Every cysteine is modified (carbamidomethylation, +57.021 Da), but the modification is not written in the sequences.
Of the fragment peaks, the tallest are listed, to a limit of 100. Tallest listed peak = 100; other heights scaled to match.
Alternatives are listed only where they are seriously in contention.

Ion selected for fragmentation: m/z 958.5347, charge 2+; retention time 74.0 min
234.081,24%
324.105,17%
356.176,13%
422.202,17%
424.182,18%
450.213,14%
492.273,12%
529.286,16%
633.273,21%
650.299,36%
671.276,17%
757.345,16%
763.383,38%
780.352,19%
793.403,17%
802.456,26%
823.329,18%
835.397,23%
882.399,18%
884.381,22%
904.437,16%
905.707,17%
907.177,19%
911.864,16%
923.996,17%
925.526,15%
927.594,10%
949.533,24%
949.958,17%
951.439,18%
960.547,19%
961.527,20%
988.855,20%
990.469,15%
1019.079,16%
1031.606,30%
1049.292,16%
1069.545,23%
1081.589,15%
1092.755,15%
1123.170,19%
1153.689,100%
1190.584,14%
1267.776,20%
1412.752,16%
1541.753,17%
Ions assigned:
927.59: y9
1153.69: y11
650.30: b5
763.38: b6
633.27: b5-NH3
949.53: precursor-H2O^2
Sequences that fit:
  QM[Oxidation]FVQLPEALSLLALAR, 0.60
  something unlisted, 0.40
Precursor neutral mass: 1915.055 Da

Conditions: Organism: Arabidopsis thaliana. Experimental condition: extract: IgG bead affinity purification, in-gel tryptic digest. Protein digestion was performed with trypsin. Spectrometer: maXis.